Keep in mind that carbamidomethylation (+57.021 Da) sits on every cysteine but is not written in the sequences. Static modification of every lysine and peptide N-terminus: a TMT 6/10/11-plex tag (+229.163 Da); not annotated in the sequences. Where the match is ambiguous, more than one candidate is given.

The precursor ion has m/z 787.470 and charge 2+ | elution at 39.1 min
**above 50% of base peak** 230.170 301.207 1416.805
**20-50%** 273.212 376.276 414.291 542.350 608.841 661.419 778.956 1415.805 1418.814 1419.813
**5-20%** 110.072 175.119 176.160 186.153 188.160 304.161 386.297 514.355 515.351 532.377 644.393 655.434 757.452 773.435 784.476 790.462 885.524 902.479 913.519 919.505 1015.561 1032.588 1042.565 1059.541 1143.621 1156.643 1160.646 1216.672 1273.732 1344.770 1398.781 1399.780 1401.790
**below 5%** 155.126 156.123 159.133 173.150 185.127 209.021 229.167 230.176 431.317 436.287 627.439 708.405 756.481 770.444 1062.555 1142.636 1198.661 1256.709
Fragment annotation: 376.276: y1 +K, 532.377: y2 +R, 661.419: y3 +E, 790.462: y4 +E, 919.505: y5 +E, 1032.588: y6 +L, 1160.646: y7 +Q, 1273.732: y8 +L, 301.207: b1 +A, 414.291: b2 +L, 542.350: b3 +Q, 655.434: b4 +L, 784.476: b5 +E, 913.519: b6 +E, 1042.565: b7 +E, 1198.661: b8 +R, 515.351: y2-NH3, 644.393: y3-NH3, 773.435: y4-NH3, 902.479: y5-NH3, 1015.561: y6-NH3, 1142.636: y7-H2O, 1143.621: y7-NH3, 1256.709: y8-NH3, 273.212: a1, 386.297: a2, 514.355: a3, 627.439: a4, 756.481: a5, 885.524: a6, 778.956: prec-NH3++, 230.170: whole tag
Top candidate: ALQLEEERK
Conf.: 99%
PTMs: only the fixed ones; Theoretical neutral mass: 1572.9241 Da; Protein match: Ezrin (EZR, P15311); Protein positions: 372-380; Measured neutral mass: 1572.925 Da

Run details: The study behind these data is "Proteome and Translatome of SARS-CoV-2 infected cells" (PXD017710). The sample comes from Homo sapiens. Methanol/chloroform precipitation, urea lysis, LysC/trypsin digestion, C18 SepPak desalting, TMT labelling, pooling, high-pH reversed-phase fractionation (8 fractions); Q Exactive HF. Sample conditions: run type: fraction series; material: cells; fraction: 3. The protease here was trypsin. Peptides were fragmented with HCD and the spectra were recorded on Q Exactive HF.